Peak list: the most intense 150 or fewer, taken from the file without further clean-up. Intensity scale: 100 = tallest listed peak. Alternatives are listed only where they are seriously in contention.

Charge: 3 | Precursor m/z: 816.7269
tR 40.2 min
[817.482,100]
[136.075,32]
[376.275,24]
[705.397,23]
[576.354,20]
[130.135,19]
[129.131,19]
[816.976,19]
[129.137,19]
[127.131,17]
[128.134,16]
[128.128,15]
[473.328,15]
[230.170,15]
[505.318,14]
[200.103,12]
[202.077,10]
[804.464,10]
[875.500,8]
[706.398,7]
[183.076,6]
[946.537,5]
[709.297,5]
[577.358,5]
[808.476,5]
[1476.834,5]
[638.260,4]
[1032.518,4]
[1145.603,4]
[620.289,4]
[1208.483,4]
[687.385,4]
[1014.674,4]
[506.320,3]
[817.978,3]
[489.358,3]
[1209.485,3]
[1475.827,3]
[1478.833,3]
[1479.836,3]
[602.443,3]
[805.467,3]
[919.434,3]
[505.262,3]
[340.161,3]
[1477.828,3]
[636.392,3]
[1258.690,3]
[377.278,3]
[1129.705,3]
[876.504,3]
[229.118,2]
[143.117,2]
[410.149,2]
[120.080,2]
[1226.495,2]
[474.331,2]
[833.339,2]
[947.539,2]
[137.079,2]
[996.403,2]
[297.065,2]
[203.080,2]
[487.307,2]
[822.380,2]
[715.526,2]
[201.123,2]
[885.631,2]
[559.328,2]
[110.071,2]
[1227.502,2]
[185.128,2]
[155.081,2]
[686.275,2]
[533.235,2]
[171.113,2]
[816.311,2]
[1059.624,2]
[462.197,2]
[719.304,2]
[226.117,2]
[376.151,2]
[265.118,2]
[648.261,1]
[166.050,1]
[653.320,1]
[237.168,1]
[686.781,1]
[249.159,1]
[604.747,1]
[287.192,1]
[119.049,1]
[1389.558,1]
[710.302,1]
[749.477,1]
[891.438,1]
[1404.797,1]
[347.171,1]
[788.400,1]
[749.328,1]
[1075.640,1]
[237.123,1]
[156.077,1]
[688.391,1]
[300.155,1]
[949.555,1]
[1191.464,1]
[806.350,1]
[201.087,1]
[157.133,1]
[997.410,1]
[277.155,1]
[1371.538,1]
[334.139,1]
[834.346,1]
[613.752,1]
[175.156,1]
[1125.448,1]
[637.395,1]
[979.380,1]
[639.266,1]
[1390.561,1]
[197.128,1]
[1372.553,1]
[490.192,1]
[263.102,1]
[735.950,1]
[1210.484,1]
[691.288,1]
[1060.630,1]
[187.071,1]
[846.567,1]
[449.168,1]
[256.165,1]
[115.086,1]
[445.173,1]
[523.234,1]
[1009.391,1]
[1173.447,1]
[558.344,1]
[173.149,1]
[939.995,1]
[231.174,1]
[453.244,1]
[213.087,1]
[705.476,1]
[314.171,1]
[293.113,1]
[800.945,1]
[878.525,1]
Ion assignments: 376.275 y_1 +K(+229.16), 505.318 y_2 +E, 576.354 y_3 +A, 705.397 y_4 +E, 804.464 y_5 +V, 875.500 y_6 +A, 946.537 y_7 +A, 1059.624 y_8 +L, 200.103 b_2 +AQ, 347.171 b_3 +F, 462.197 b_4 +D, 533.235 b_5 +A, 648.261 b_6 +D, 719.304 b_7 +A, 833.339 b_8 +N, 996.403 b_9 +Y, 1125.448 b_10 +E, 1226.495 b_11 +T, 1389.558 b_12 +Y, 487.307 y_2-H2O, 558.344 y_3-H2O, 559.328 y_3-NH3, 687.385 y_4-H2O, 183.076 b_2-NH3, 445.173 b_4-NH3, 979.380 b_9-NH3, 1208.483 b_11-H2O, 1371.538 b_12-H2O, 143.117 int(AV-CO), 157.133 int(LA-CO), 171.113 int(AV), 185.128 int(LA), 187.071 int(DA), 201.087 int(EA), 201.123 int(VE-CO), 229.118 int(VE), 237.123 int(TY-CO), 249.159 int(YL-CO), 256.165 int(LAA), 263.102 int(FD), 265.118 int(TY), 277.155 int(YL), 293.113 int(YE), 300.155 int(AVE), 334.139 int(FDA), 449.168 int(FDAD), 120.080 F immonium, 136.075 Y immonium, 230.170 cleaved tag, 127.131 tag reporter, 128.128 tag reporter, 128.134 tag reporter, 129.131 tag reporter, 129.137 tag reporter, 130.135 tag reporter, 137.079 Y immonium 13C, 231.174 cleaved tag 13C, 377.278 y_1 13C, 506.320 y_2 13C, 577.358 y_3 13C, 688.391 y_4-H2O 13C, 706.398 y_4 13C, 805.467 y_5 13C, 834.346 b_8 13C, 876.504 y_6 13C, 947.539 y_7 13C, 997.410 b_9 13C, 1060.630 y_8 13C, 1209.485 b_11-H2O 13C, 1210.484 b_11-H2O 13C2, 1227.502 b_11 13C, 1372.553 b_12-H2O 13C, 1390.561 b_12 13C
Proposed peptides: {"AQFDADANYETYLAAVEAEK(+229.16)": 0.99}
PTMs: a TMT 6/10/11-plex tag on K20
Monoisotopic mass: 2447.1695 Da
Bond coverage: 18 of 19
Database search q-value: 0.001
Stretches of unproven order: A1-Q2

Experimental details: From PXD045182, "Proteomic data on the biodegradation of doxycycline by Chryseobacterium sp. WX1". Origin (species): Chryseobacterium sp. P567. Digestion enzyme: trypsin. Instrument and fragmentation method: Orbitrap Exploris 480, HCD.